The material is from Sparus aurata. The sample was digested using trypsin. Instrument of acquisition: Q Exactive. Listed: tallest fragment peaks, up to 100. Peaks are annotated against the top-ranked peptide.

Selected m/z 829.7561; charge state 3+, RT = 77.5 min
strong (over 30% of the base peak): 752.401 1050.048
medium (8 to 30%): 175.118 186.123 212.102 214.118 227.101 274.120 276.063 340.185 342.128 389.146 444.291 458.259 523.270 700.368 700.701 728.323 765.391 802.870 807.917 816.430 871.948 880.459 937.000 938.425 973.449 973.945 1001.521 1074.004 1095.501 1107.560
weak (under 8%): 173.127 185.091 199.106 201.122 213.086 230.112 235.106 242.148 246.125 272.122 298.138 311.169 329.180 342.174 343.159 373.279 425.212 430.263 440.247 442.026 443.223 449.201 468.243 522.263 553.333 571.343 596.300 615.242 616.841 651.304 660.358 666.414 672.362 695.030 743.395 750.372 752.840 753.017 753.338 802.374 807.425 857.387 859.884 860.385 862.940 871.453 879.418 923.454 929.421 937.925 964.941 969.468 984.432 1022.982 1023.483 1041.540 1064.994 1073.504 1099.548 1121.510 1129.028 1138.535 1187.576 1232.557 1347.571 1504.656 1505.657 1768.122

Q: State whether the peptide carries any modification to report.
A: Yes, the peptide is modified: carbamidomethylation on C2.

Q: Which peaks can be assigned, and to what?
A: 175.12 -> y(1) +R | 523.27 -> y(5) | 616.84 -> y(11)²⁺ | 660.36 -> y(12)²⁺ +S | 752.40 -> y(14)²⁺ +PS | 816.43 -> y(15)²⁺ +Q | 880.46 -> y(16)²⁺ +Q | 937.00 -> y(17)²⁺ +L | 1001.52 -> y(18)²⁺ +E | 1050.05 -> y(19)²⁺ +P | 700.37 -> y(19)³⁺ | 1107.56 -> y(20)²⁺ +D | 1187.58 -> y(21)²⁺ +C[+57.0215] | 274.12 -> b(2) +LC[+57.0215] | 389.15 -> b(3) +D | 615.24 -> b(5) +PE | 728.32 -> b(6) +L | 984.43 -> b(8) +QQ | 743.40 -> y(14)-H2O²⁺ | 807.43 -> y(15)-H2O²⁺ | 807.92 -> y(15)-NH3²⁺ | 871.45 -> y(16)-H2O²⁺ | 871.95 -> y(16)-NH3²⁺ | 1041.54 -> y(19)-NH3²⁺ | 246.13 -> a(2) | 185.09 -> int. PS | 199.11 -> int. PE-CO | 213.09 -> int. DP | 227.10 -> int. PE | 242.15 -> int. LQ | 272.12 -> int. PSS | 276.06 -> int. C[+57.0215]D | 340.19 -> int. PEL | 342.13 -> int. DPE | 468.24 -> int. PELQ | 596.30 -> int. PELQQ | 700.70 -> y(19)³⁺ M+1

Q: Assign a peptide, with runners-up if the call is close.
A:
- LC[+57.0215]DPELQQPSSPELTLRPGHGR (prob. 90%)